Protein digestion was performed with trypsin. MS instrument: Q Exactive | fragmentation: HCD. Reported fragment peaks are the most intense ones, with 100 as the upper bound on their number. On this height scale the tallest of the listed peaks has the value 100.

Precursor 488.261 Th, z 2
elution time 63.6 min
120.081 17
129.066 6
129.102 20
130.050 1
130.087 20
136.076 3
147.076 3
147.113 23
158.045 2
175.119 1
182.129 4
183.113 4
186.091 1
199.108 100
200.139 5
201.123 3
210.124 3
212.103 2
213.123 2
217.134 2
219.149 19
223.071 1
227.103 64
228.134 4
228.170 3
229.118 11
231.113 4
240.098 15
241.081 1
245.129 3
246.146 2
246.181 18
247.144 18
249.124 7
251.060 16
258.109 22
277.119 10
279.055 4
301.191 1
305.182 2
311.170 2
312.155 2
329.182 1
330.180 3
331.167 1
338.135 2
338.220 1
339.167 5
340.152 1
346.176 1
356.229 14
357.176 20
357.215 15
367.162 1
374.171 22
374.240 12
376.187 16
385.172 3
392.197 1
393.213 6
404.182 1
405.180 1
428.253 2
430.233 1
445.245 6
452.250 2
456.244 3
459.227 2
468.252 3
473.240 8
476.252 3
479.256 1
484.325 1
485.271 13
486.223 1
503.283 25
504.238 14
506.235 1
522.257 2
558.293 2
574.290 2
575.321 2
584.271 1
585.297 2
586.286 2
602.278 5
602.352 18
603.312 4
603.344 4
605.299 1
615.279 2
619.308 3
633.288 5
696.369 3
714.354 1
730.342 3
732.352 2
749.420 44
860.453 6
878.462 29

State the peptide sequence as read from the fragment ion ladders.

The neutral mass calculated from the precursor m/z 488.261 and charge 2+ is 974.507 Da.

With water plus a proton (19.018) as the starting point, the y ladder from the C-terminus reads:
y1 147.113: +128.095 = K
y2 246.181: +99.068 = V
y3 374.240: +128.059 = Q
y4 503.283: +129.043 = E
y5 602.352: +99.069 = V
y6 749.420: +147.068 = F
y7 878.462: +129.042 = E
From the final y ion to the whole peptide (MH+): 97.05 = P

The b series is read from the N-terminus and starts from a proton (1.007):
b2 227.103: +226.096 = perhaps E + P (order unknown)
b3 374.171: +147.068 = F
b4 473.240: +99.069 = V
b5 602.278: +129.038 = E
b6 730.342: +128.064 = Q
Step from the final b ion to the whole peptide (MH+ - H2O): 227.16 = perhaps K + V (order unknown)

Match = PEFVEQVK, mass (calc.) = 974.507 Da.

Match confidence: near certain
Identified fragments: 147.113 y1+ | 246.181 y2+ | 374.240 y3+ | 503.283 y4+ | 602.352 y5+ | 749.420 y6+ | 878.462 y7+ | 227.103 b2+ | 374.171 b3+ | 473.240 b4+ | 602.278 b5+ | 730.342 b6+ | 129.102 y1-H2O+ | 130.087 y1-NH3+ | 228.170 y2-H2O+ | 356.229 y3-H2O+ | 357.215 y3-NH3+ | 485.271 y4-H2O+ | 860.453 y7-H2O+ | 584.271 b5-H2O+ | 199.108 a2+ | 346.176 a3+ | 445.245 a4+ | 574.290 a5+ | 479.256 precursor-H2O++ | 200.139 internal QV-CO | 201.123 internal VE-CO | 219.149 internal FV-CO | 228.134 internal QV | 229.118 internal VE | 240.098 internal EQ-H2O | 247.144 internal FV | 249.124 internal EF-CO | 258.109 internal EQ | 277.119 internal EF | 339.167 internal VEQ-H2O | 357.176 internal VEQ | 376.187 internal EFV | 456.244 internal VEQV | 120.081 imm. F